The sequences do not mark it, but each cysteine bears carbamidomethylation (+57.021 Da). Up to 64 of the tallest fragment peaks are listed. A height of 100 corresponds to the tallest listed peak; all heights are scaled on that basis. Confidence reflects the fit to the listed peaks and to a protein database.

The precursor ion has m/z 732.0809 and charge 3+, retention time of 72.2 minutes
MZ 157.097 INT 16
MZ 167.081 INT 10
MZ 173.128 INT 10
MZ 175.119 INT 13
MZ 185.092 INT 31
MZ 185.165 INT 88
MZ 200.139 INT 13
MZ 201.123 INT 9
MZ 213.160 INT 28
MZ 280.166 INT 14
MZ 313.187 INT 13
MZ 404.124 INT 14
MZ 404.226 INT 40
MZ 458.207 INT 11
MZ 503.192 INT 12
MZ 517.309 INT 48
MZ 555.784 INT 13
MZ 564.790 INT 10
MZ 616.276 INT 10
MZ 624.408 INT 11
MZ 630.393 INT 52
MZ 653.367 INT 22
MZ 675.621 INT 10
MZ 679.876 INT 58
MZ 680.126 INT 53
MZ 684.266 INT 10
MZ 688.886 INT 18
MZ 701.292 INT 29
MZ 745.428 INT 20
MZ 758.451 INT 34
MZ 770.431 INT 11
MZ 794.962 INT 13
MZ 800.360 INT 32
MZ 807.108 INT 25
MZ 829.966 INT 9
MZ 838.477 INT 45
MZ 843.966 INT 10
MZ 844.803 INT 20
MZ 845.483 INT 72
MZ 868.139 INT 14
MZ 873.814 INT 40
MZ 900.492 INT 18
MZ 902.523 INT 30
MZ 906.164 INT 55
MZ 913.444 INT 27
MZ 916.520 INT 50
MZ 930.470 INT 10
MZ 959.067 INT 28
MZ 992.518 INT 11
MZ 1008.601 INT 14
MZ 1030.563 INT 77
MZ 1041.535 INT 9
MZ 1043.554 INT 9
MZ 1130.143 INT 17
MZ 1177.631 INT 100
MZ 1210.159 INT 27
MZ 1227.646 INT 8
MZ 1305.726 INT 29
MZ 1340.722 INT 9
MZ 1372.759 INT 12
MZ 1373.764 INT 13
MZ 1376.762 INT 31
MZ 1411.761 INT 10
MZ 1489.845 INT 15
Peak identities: 175.119 [y1], 313.187 [b4], 517.309 [y5], 630.393 [y6], 992.518 [y9], 1372.759 [y13], 1373.764 [y13 M+1]
Top candidate: AVAAIPEGLPAVITTCLALGTR
Confidence: 70%
Alternative assignments: anything else 30%

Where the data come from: The sample is from Drosophila melanogaster. Recorded for this sample: material: ovary; genotype: transgenic Zucchini-TurboID; treatment: bait: Zucchini-TurboID; extract: streptavidin-enriched biotinylated peptides. The protease here was trypsin. The measurements used Orbitrap Eclipse as the mass spectrometer and HCD for fragmentation.